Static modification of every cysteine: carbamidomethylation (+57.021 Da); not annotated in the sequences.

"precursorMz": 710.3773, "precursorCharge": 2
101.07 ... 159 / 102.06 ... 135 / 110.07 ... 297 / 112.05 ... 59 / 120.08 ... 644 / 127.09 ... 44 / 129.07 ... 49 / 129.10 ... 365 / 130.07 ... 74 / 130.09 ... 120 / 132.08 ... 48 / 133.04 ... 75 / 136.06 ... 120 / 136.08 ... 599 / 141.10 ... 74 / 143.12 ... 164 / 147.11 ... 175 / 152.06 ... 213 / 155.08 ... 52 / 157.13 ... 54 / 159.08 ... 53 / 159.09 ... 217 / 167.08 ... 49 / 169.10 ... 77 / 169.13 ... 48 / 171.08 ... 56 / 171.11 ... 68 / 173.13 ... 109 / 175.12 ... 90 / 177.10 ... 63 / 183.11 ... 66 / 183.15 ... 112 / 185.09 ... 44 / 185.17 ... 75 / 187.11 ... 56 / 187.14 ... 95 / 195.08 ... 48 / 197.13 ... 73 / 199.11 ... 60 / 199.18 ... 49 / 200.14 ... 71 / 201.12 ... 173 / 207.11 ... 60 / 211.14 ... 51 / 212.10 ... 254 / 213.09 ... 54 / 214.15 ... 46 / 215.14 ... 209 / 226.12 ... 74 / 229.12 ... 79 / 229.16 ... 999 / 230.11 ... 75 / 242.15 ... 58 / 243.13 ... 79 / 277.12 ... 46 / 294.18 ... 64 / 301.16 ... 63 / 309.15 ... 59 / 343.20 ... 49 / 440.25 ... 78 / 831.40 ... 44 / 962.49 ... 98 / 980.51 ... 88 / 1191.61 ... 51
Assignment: TPAPSPQTSLPNPI
Confidence: 0.75
Other candidates: none
Measured neutral mass: 1418.740 Da
Interpreted peaks:
- y2, 229.16
- immonium Q, 101.07
- b10-H2O, 962.49
- b10, 980.51
- y4, 440.25
- a2, 171.11
- b2, 199.11
- a3, 242.15
- b12, 1191.61
- y2-H2O, 211.14
- y3, 343.20

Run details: Organism(s): Mus musculus. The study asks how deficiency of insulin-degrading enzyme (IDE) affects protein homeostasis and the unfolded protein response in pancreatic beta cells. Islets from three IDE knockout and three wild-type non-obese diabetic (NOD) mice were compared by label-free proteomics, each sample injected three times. Experimental condition: strain: NOD; material: pancreatic islets. Cleaved with trypsin. Spectra from timsTOF. Fragments with a clear isotope pattern were recalculated as singly charged ions.